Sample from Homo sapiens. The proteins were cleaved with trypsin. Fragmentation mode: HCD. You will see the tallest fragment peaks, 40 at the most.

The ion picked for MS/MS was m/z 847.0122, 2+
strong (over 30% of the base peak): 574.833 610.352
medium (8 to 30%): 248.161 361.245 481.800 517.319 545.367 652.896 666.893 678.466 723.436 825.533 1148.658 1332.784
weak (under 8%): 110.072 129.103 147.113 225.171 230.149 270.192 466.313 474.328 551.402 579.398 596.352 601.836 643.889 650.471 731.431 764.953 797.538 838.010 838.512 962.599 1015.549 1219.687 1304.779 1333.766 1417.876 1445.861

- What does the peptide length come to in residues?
  The peptide has 15 residues.

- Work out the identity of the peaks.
  147.113 -> y1 +K, 248.161 -> y2 +T, 361.245 -> y3 +L, 474.328 -> y4 +I, 545.367 -> y5 +A, 731.431 -> y7 +AD, 1015.549 -> y9 +FH, 270.192 -> b2 +RI, 466.313 -> b4 +PV, 579.398 -> b5 +L, 678.466 -> b6 +V, 825.533 -> b7 +F, 962.599 -> b8 +H, 481.800 -> b8++, 517.319 -> b9++ +A, 1148.658 -> b10 +D, 574.833 -> b10++, 1219.687 -> b11 +A, 610.352 -> b11++, 1332.784 -> b12 +I, 666.893 -> b12++, 1445.861 -> b13 +L, 723.436 -> b13++, 129.103 -> y1-H2O, 230.149 -> y2-H2O, 601.836 -> b11-NH3++, 764.953 -> b14-H2O++, 551.402 -> a5, 650.471 -> a6, 797.538 -> a7, 1304.779 -> a12, 1417.876 -> a13, 838.010 -> parent-H2O++, 110.072 -> immonium H, 838.512 -> parent-H2O++ isotope

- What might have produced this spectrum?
  RIPVLVFHADAILTK [0.99]

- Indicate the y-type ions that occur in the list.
  y1, y2, y3, y4, y5, y7 and y9.

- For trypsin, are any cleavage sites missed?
  1 found, after R1.

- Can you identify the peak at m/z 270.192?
  The signal at m/z 270.192 is annotated b2: the first 2 residues (RI), charge 1+.

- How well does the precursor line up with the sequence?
  Computed m/z 847.0116, giving +0.7 ppm error.